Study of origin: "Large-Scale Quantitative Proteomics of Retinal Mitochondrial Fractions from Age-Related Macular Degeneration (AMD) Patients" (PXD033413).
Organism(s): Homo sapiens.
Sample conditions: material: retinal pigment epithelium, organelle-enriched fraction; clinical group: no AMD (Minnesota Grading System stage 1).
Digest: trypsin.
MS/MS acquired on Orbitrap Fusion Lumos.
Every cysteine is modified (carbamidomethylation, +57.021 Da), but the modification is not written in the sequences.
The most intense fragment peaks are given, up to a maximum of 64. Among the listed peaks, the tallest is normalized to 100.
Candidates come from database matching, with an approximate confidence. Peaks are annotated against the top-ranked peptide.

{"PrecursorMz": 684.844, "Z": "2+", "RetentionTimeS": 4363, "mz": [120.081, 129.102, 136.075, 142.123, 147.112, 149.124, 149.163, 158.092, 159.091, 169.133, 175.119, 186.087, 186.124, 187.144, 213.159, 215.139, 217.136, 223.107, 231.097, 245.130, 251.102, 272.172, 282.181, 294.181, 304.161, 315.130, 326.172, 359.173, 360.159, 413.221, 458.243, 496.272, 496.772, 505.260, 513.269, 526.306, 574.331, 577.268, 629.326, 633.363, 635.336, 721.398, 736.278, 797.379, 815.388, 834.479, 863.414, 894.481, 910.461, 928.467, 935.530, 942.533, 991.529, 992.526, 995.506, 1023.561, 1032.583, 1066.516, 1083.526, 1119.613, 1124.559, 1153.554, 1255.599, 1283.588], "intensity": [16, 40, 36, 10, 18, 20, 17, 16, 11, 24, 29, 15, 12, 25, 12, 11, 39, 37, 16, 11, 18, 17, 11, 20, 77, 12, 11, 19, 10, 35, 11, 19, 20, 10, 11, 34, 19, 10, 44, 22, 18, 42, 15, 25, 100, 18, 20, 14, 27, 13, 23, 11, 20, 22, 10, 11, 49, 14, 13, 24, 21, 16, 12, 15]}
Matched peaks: 120.081 [imm. F], 158.092 [y1-NH3], 175.119 [y1], 217.136 [a2], 245.130 [b2], 304.161 [y2], 995.506 [y8], 1124.559 [y9], 1255.599 [y10]
Potential peptides:
1. IMETFKIDSER: high, 98%
Intensity explained: 17%; Bond coverage: 5 of 10; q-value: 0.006; Protein: Protocadherin-18 (PCDH18, Q9HCL0); Residues: 293-303
Likely also present: SYSPTLFAQTVR (2+), giving 251.102 [b2], 574.331 [y5], 721.398 [y6], 834.479 [y7], 935.530 [y8], 1032.583 [y9], 1119.613 [y10]